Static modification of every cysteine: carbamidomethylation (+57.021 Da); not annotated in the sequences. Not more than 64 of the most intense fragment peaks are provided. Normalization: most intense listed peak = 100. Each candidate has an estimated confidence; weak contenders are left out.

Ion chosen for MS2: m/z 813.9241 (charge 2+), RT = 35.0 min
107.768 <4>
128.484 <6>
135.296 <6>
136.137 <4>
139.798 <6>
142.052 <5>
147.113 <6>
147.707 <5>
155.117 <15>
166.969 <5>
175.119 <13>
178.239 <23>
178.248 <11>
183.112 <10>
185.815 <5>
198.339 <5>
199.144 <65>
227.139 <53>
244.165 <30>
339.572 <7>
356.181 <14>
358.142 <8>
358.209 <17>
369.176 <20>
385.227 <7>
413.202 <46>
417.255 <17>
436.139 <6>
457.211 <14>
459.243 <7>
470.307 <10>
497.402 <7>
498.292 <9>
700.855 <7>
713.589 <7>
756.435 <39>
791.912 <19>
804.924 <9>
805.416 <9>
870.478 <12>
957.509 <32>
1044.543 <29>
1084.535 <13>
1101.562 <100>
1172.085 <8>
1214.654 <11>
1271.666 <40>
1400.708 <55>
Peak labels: 175.119 -> y1 +R; 417.255 -> y3 +NK; 756.435 -> y6 +PIE; 870.478 -> y7 +N; 957.509 -> y8 +S; 1044.543 -> y9 +S; 1101.562 -> y10 +G; 1214.654 -> y11 +L; 1271.666 -> y12 +G; 1400.708 -> y13 +E; 700.855 -> y13(2+); 227.139 -> b2 +(+26)-TV; 356.181 -> b3 +E; 413.202 -> b4 +G; 1084.535 -> y10-17; 199.144 -> a2; 804.924 -> precursor-18(2+); 805.416 -> precursor-17(2+)
ID: (+26)-TVEGLGSSNPIENKR [0.75]
Neutral mass: 1625.834 Da

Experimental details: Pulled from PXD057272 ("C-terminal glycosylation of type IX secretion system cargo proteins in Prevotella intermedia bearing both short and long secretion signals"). Species sampled: Prevotella intermedia ATCC 25611 = DSM 20706. Recorded for this sample: strain: ATCC 25611; medium: brain-heart infusion and tryptic soy broth with hemin, vitamin K and cysteine; time: 24 h growth. The enzyme used for digestion was trypsin. Acquired on Orbitrap Fusion Lumos with HCD.